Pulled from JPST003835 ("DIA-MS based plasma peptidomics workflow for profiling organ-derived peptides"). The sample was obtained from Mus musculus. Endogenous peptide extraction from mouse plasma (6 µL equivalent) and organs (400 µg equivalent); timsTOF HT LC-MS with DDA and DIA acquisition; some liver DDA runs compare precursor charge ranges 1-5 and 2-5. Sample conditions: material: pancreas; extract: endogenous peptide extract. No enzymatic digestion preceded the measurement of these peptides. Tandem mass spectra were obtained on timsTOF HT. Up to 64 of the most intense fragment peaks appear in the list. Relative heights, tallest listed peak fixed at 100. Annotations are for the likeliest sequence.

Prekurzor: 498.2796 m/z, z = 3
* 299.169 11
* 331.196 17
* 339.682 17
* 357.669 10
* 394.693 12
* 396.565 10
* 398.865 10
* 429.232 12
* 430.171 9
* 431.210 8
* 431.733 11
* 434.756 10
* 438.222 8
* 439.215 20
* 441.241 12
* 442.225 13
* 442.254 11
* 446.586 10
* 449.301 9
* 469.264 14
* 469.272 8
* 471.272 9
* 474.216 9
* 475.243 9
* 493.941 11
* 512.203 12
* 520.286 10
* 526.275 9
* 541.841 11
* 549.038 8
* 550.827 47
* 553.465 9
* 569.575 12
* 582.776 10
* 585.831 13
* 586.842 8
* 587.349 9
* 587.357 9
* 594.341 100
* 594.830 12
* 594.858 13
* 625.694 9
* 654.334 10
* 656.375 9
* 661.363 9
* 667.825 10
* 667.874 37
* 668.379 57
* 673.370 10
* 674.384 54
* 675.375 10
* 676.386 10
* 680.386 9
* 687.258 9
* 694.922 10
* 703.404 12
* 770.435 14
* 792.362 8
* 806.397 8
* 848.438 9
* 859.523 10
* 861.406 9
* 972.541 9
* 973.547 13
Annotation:
331.196  y3
587.349  y5
674.384  y6
972.541  y9
550.827  y10(2+)
594.341  y11(2+)
396.565  y11(3+)
667.874  y12(2+)
703.404  y13(2+)
469.264  y13(3+)
441.241  y4-18
442.225  y4-17
656.375  y6-18
770.435  y7-17
585.831  y11-17(2+)
299.169  int NAL
668.379  y12(2+) iso1
Candidate peptides: {"SAFSKNALSKQSPK": "99%"}
PTMs: none
Chemical formula: C65H109N19O21
Precursor mass error: +8.3 ppm
Explained intensity: 48%
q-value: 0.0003
Species: Mus musculus